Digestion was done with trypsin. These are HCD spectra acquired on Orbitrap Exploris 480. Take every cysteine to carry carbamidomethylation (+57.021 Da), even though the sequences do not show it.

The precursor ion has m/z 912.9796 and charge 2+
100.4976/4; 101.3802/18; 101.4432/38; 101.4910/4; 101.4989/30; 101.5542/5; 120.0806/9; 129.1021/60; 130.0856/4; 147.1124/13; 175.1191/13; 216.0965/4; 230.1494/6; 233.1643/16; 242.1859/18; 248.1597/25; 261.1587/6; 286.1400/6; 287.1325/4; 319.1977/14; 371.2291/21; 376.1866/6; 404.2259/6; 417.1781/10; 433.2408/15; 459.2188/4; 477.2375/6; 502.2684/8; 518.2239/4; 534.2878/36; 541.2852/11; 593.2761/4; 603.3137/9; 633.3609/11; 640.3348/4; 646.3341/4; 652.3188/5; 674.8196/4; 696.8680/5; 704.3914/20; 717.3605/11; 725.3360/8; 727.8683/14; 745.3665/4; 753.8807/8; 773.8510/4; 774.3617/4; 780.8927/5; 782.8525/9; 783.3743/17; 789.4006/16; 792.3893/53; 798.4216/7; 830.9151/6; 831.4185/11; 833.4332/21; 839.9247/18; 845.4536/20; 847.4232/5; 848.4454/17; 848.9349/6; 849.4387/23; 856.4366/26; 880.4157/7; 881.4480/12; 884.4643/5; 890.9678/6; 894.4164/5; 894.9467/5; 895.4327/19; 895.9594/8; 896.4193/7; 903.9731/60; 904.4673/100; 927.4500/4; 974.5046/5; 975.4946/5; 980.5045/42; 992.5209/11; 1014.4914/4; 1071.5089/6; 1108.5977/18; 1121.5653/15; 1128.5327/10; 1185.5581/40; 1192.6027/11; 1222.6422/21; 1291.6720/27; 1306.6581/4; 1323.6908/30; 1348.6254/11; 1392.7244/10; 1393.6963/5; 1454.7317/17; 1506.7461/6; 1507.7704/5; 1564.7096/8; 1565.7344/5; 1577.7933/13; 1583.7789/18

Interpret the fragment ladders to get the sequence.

The neutral mass of the precursor (m/z 912.9796, 2+) is 1823.945 Da.

The y-ion series, read from the C-terminus, with a start of 19.018 (water plus a proton):
y1 147.1124: +128.0946 = K
y2 248.1597: +101.0473 = T
y3 319.1977: +71.0380 = A
y4 433.2408: +114.0431 = N
y5 534.2878: +101.0470 = T
y6 633.3609: +99.0731 = V
y7 704.3914: +71.0305 = A
y8 833.4332: +129.0418 = E
y9 980.5045: +147.0713 = F
y10 1108.5977: +128.0932 = K
y11 1222.6422: +114.0445 = N
y12 1323.6908: +101.0486 = T
y13 1454.7317: +131.0409 = M
y14 1583.7789: +129.0472 = E
From the last y ion to the whole peptide (MH+): 241.17 = maybe K + L/I; order not shown

Take a proton (1.007) as the start and read the b series from the N-terminus:
b2 242.1859: +241.1786 = maybe K + L/I; order not shown
b3 371.2291: +129.0432 = E
b4 502.2684: +131.0393 = M
b5 603.3137: +101.0453 = T
b6 717.3605: +114.0468 = N
b7 845.4536: +128.0931 = K
b8 992.5209: +147.0673 = F
b9 1121.5653: +129.0444 = E
b10 1192.6027: +71.0374 = A
b11 1291.6720: +99.0693 = V
b12 1392.7244: +101.0524 = T
b14 1577.7933: +185.0689 = maybe A + N, or G + Q; order not shown
Step from the last b ion to MH+ less water: 229.15 = maybe K + T; order not shown

What the steps support is [gap 241.1786]EMTNKFEAVTNATK; they leave the rest open.

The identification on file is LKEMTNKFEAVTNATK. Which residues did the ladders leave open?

241.1786 Da is LK, whose residues add up to 241.179.
Its calculated mass is 1823.945 Da, and the precursor gives 1823.945.

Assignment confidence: 99%
Peak labels: precursor-NH3²⁺ = 904.4673; y1-H2O = 129.1021; precursor-H2O²⁺ = 903.9731; y14²⁺ = 792.3893; y9 = 980.5045; y5 = 534.2878; y12 = 1323.6908; b11 = 1291.6720; y15²⁺ = 856.4366; y2 = 248.1597; b3 = 371.2291; y11 = 1222.6422; y8 = 833.4332; b7 = 845.4536; y7 = 704.3914; y10 = 1108.5977; y14 = 1583.7789; b15²⁺ = 839.9247; b2 = 242.1859; y13 = 1454.7317; b14²⁺ = 789.4006; y4 = 433.2408; b9 = 1121.5653; y3 = 319.1977; y13²⁺ = 727.8683; b14 = 1577.7933; y1 = 147.1124; b10 = 1192.6027; y6 = 633.3609; b15-NH3²⁺ = 831.4185; b8 = 992.5209; b6 = 717.3605; b12 = 1392.7244; immonium F = 120.0806; b5 = 603.3137; b13²⁺ = 753.8807; b4 = 502.2684; b13 = 1506.7461; y2-H2O = 230.1494; b15-H2O²⁺ = 830.9151; b14-NH3²⁺ = 780.8927; b8-NH3 = 975.4946; b12²⁺ = 696.8680; y15-H2O²⁺ = 847.4232; b8-H2O = 974.5046; internal TN = 216.0965; y1-NH3 = 130.0856; b13-NH3²⁺ = 745.3665; internal TNA = 287.1325; b11²⁺ = 646.3341; y12-NH3 = 1306.6581